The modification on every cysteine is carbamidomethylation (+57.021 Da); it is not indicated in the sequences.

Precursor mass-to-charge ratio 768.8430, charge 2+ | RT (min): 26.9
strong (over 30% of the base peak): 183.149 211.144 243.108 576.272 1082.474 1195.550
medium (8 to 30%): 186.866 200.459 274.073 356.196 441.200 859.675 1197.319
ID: DEPIDDYINNNSK
ID confidence: 0.90
Modifications: none
Chemical formula: C64H97N17O27
Monoisotopic mass: 1535.6740 Da
Error: -1.6 ppm
Explained intensity: 32%
Bond coverage: 3 of 12
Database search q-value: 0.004
Observed mass: 1535.671 Da
Residues the ladder does not order: D1-P3, D5-I8, N9-K13
Peak assignments: y5 at 576.27, y9 at 1082.47, y10 +I at 1195.55, internal PIDD at 441.20

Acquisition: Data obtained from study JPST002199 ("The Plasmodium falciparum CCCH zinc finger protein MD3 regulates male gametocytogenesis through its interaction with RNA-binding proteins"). Sample conditions: organism: Plasmodium falciparum. Protease: trypsin. The data were collected using HCD fragmentation.